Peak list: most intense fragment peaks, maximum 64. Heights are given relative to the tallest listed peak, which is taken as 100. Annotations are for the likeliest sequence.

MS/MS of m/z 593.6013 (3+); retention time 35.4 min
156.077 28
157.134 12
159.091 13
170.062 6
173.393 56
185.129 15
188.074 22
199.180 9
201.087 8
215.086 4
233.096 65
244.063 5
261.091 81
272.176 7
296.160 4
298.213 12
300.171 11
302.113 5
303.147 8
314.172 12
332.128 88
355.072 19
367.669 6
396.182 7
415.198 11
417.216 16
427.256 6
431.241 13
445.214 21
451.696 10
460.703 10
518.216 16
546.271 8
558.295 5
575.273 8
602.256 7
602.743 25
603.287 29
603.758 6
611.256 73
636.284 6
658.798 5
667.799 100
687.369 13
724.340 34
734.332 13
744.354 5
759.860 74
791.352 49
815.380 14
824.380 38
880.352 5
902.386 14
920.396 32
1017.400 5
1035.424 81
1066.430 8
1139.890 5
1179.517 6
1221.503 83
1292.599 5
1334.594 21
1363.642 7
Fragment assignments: 156.08: y1, 157.13: internal AI-28, 159.09: imm. W, 185.13: internal AI, 201.09: internal EA, 233.10: a2, 261.09: b2, 272.18: internal IW-28, 296.16: internal EAI-18, 298.21: internal AII, 300.17: internal IW, 302.11: internal WD, 303.15: y2, 314.17: internal EAI, 332.13: b3, 367.67: y6^2+, 396.18: y7^2+, 415.20: internal IWD, 417.22: a4, 427.26: internal EAII, 431.24: y3, 445.21: b4, 451.70: y8-18^2+, 460.70: y8^2+, 518.22: y9^2+, 546.27: y4, 558.30: b5, 602.26: y10-18^2+, 602.74: y10-17^2+, 603.29: y5, 611.26: y10^2+, 658.80: y11-18^2+, 667.80: y11^2+, 724.34: y12^2+, 734.33: y6, 759.86: y13^2+, 791.35: y7, 815.38: y14-18^2+, 824.38: y14^2+, 902.39: y8-18, 920.40: y8, 1035.42: y9, 1221.50: y10, 1334.59: y11
Proposed sequence: MEAIIWDEGMGDKFH
Estimated confidence: 99%
Modified residues: none; Elemental formula: C79H115N19O24S2; Theoretical neutral mass: 1777.7804 Da; Mass error: +1.0 ppm; Share of listed intensity explained: 86%; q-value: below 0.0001; Protein match: Elongation factor G (fusA2, A0A0D8FXL9); Protein positions: 183-197; Protein's organism: Ferrimicrobium acidiphilum; Measured neutral mass: 1777.782 Da; Cleavage: one end was not made by the enzyme

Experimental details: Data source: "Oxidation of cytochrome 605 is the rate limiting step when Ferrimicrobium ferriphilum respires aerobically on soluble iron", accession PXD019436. Sampled organism(s): Ferrimicrobium acidiphilum DSM 19497. Conditions of this sample: run type: fraction series; strain: DSM 19497; material: cells; fraction: basic reverse phase fraction 08. Protease for the digest: trypsin. The fragmentation method was HCD, and the measurements were made on Orbitrap Fusion.